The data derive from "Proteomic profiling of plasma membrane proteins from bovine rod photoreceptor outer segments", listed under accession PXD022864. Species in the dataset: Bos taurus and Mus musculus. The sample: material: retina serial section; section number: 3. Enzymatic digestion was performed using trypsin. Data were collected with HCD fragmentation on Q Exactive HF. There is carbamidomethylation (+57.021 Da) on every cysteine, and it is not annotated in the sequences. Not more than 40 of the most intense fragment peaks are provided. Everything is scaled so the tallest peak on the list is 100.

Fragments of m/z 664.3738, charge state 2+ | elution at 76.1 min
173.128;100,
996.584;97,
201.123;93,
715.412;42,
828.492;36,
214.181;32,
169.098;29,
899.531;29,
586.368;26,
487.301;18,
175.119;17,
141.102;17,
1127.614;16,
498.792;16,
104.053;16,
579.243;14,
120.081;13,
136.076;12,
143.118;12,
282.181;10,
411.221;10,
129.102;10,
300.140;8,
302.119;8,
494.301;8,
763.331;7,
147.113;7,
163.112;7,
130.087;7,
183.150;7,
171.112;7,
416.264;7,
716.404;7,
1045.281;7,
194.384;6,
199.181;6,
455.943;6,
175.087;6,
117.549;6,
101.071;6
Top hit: TVMPALEVAQLR
Certainty: almost certain, 99%
Mods: none
Error: +0.1 ppm
Protein's organism: Mus musculus
Precursor neutral mass: 1326.733 Da
Order not shown by the fragments: T1-V2, Q10-L11
Ion assignments: 175.119 -> y1; 416.264 -> y3; 487.301 -> y4; 586.368 -> y5; 715.412 -> y6; 828.492 -> y7; 899.531 -> y8; 996.584 -> y9; 498.792 -> y9++; 1127.614 -> y10; 201.123 -> b2; 173.128 -> a2; 141.102 -> internal PA-CO; 143.118 -> internal VA-CO; 169.098 -> internal PA; 171.112 -> internal VA; 282.181 -> internal PAL; 300.140 -> internal MPA; 411.221 -> internal PALE; 101.071 -> immonium Q; 104.053 -> immonium M